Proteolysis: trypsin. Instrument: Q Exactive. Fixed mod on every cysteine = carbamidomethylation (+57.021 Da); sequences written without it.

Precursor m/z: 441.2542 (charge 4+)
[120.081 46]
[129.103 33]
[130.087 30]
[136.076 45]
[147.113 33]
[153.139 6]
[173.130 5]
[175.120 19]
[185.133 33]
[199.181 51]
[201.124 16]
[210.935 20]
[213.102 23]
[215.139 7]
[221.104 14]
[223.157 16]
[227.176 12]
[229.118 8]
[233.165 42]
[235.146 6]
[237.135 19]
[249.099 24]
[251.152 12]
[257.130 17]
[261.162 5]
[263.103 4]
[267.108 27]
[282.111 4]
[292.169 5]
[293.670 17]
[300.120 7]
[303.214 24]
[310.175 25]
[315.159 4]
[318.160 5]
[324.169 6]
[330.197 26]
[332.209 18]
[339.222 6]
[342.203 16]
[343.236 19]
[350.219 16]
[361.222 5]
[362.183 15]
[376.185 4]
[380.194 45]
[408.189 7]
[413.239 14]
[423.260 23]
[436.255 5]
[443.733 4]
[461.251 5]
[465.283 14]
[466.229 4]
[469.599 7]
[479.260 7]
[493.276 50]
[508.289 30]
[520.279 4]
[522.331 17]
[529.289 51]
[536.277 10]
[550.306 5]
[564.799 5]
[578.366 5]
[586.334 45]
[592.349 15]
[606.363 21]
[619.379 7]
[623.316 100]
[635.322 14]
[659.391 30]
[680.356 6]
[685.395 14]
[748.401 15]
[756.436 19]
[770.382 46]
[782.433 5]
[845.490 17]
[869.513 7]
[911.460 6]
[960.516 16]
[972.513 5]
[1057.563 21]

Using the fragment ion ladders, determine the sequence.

Since the precursor at m/z 441.2542 has charge 4+, its neutral mass is 1760.988 Da.

The y-ion series, read from the C-terminus, with a start of 19.018 (water plus a proton):
y1 147.113: +128.095 = K
y2 310.175: +163.062 = Y
y3 423.260: +113.085 = L/I
y4 522.331: +99.071 = V
y5 659.391: +137.060 = H
y(n) 845.490: +186.099 = a gap (could be W, or S + V, in either order)
y(n) 960.516: +115.026 = D
y(n) 1057.563: +97.047 = P
Last y ion to whole peptide (MH+): 704.43 = an unresolved gap

Starting from a proton (1.007), the b series reads from the N-terminus:
b2 227.176: +226.169 = tentatively L/I + L/I
b4 493.276: +266.100 = a gap (could be E + H, in either order)
b5 606.363: +113.087 = L/I

The complement of y 1057.563 lies 99.08 from b 606.363: V

Result: [gap 226.169][gap 266.100]LVPD[gap 186.099]HVLYK, incomplete where a mass is shown. Mass does not tell L from I, so L stands for either.

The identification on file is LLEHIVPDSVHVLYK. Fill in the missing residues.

226.169: LL, 226.168 by calculation
266.100: EH, 266.102 by calculation
186.099: SV, 186.100 by calculation
Its calculated mass is 1760.983 Da, and the precursor gives 1760.988.

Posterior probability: 99%
Labelled peaks: [(147.113, "y1"), (310.175, "y2"), (423.260, "y3"), (522.331, "y4"), (659.391, "y5"), (330.197, "y5²⁺"), (845.490, "y7"), (960.516, "y8"), (1057.563, "y9"), (529.289, "y9²⁺"), (469.599, "y12³⁺"), (550.306, "y14³⁺"), (227.176, "b2"), (493.276, "b4"), (606.363, "b5"), (129.103, "y1-H2O"), (130.087, "y1-NH3"), (520.279, "y9-H2O²⁺"), (199.181, "a2"), (465.283, "a4"), (578.366, "a5"), (282.111, "PDS-H2O internal"), (300.120, "PDS internal"), (324.169, "SVH internal"), (350.219, "HIV internal"), (362.183, "LEH-H2O internal"), (380.194, "LEH internal"), (479.260, "EHIV internal"), (136.076, "imm. Y")]
Likely co-fragmented peptide: LFDFVSR [z=2] - y1 175.120, b2 261.162, y3 361.222, b3 376.185, y4 508.289, y5 623.316, y6 770.382